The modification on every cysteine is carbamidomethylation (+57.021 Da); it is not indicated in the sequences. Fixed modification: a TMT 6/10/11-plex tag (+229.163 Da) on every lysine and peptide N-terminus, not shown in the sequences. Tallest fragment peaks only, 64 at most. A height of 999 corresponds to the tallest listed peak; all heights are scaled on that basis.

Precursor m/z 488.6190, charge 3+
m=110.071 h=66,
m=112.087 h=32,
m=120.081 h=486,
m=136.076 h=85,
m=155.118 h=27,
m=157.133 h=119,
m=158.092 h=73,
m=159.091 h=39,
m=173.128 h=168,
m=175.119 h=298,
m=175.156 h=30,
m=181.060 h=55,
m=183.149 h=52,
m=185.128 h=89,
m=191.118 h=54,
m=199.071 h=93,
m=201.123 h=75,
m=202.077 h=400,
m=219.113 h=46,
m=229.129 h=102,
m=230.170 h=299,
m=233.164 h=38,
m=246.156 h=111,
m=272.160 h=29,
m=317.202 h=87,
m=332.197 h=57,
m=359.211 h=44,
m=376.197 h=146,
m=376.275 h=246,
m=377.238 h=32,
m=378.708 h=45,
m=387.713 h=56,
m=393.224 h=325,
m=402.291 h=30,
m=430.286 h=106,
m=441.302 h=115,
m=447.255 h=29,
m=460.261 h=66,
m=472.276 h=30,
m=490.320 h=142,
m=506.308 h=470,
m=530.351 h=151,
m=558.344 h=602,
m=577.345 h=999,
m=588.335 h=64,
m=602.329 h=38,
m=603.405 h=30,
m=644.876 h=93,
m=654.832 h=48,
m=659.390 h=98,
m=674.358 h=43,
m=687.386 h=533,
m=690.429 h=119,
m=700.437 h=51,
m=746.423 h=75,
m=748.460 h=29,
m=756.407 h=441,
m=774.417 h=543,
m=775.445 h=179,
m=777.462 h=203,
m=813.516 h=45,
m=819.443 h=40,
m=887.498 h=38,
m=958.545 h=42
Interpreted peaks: immonium R-NH3 112.087, immonium F 120.081, internal IA-CO 157.133, y1-NH3 158.092, internal SI-CO 173.128, y1 175.119, internal IA 185.128, internal FA-CO 191.118, internal SI 201.123, internal FA 219.113, y2-NH3 229.129, cleaved tag 230.170, y2 246.156, internal SIA 272.160, b1 317.202, internal ALF 332.197, y3-NH3 376.197, y3 393.224, a2 402.291, b2 430.286, y4 506.308, a4 530.351, b4 558.344, y5 577.345, a5 659.390, b5 687.386, y6 690.429, a6 746.423, b6-H2O 756.407, b6 774.417, y7 777.462, b7 887.498, b8 958.545
Putative peptide: SLGAESIALFAR, 99%
Modified residues: only the fixed ones
Chemical formula: C63[13C]4H111N16[15N]O19
Monoisotopic mass: 1462.8347 Da
Error: +0.3 ppm
Share of listed intensity explained: 75%
Backbone bonds with an ion: 10 of 11
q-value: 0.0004

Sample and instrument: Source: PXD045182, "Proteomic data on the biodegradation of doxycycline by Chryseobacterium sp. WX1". Sample origin: Chryseobacterium sp. P567. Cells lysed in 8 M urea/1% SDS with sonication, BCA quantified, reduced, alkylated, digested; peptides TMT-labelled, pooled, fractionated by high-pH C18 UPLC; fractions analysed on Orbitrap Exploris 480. The protease used was trypsin. Note that the data were acquired on Orbitrap Exploris 480 with HCD fragmentation.